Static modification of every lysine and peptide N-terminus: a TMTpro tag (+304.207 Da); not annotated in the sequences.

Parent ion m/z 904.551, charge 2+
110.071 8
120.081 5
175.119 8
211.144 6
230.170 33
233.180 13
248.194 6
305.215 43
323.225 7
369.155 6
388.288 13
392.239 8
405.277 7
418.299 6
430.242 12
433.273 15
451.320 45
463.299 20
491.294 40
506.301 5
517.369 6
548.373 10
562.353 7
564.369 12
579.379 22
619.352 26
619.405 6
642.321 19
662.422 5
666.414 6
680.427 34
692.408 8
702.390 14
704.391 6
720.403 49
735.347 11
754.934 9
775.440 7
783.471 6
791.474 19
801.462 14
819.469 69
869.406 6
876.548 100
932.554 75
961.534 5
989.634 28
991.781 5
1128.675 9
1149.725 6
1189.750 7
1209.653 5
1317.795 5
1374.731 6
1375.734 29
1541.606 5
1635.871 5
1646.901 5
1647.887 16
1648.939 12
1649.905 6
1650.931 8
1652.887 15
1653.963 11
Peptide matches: {"WQTVLPVTQK": "99%"}
Chemical formula: C72[13C]14H140N16[15N]4O21
Calculated mass: 1807.0853 Da
Share of listed intensity explained: 61%
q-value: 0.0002
From protein: Tetratricopeptide repeat protein 38 (Ttc38, A3KMP2)
Protein positions: 309-318
Protein's organism: Mus musculus
Assignments:
876.548 → y5
932.554 → b5
819.469 → b4
720.403 → b3
451.320 → y1
305.215 → whole tag
491.294 → b1
680.427 → y3
989.634 → y6
619.352 → b2
579.379 → y2
463.299 → a1
791.474 → a4
801.462 → b4-H2O
702.390 → b3-H2O
1128.675 → b7
692.408 → a3
1189.750 → y8
562.353 → y2-NH3
211.144 → LP internal
662.422 → y3-H2O

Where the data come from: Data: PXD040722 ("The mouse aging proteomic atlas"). Organism: Mus musculus. Recorded for this sample: strain: C57BL/6J; genotype: wild type; mixed in run: ages 6, 15, 24 and 30 months. Proteins were proteolysed with trypsin. The peptides were measured on Orbitrap Fusion Lumos.